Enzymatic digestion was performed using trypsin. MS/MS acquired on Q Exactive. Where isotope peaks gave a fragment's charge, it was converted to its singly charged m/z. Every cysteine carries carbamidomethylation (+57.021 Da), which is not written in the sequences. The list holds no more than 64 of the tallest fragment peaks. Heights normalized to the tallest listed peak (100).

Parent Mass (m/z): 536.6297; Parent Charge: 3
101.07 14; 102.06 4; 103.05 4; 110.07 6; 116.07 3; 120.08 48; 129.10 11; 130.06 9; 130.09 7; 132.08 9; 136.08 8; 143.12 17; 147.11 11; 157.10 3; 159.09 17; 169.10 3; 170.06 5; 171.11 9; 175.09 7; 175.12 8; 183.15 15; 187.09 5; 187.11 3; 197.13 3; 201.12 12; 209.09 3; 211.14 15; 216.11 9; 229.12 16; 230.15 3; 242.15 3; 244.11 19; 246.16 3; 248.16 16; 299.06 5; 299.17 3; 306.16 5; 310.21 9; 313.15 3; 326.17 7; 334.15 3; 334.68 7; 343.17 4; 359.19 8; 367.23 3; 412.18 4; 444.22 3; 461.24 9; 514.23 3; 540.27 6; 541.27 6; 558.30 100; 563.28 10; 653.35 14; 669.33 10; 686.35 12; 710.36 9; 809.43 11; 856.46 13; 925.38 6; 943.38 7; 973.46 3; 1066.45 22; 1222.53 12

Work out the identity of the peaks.
101.07 (imm. Q), 102.06 (imm. E), 175.12 (y1+), 201.12 (a2+), 229.12 (b2+), 246.16 (y2+), 299.17 (internal GLQ), 310.21 (internal PLV), 313.15 (internal QPS), 326.17 (internal DPL), 334.68 (y6-H2O++), 367.23 (internal PLVG), 444.22 (y4-NH3+), 461.24 (y4+), 541.27 (y5-NH3+), 558.30 (y5+), 653.35 (b6+), 669.33 (y6-NH3+), 686.35 (y6+), 809.43 (b8+), 856.46 (y8+)

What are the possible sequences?
VEVDPLVGLQPSQAR
How sure: 99%

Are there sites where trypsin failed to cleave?
Missed sites: 0.

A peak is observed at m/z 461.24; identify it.
m/z 461.24 is due to y4+, that is, the last 4 residues (SQAR), charge 1+.

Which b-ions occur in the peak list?
b2, b6 and b8.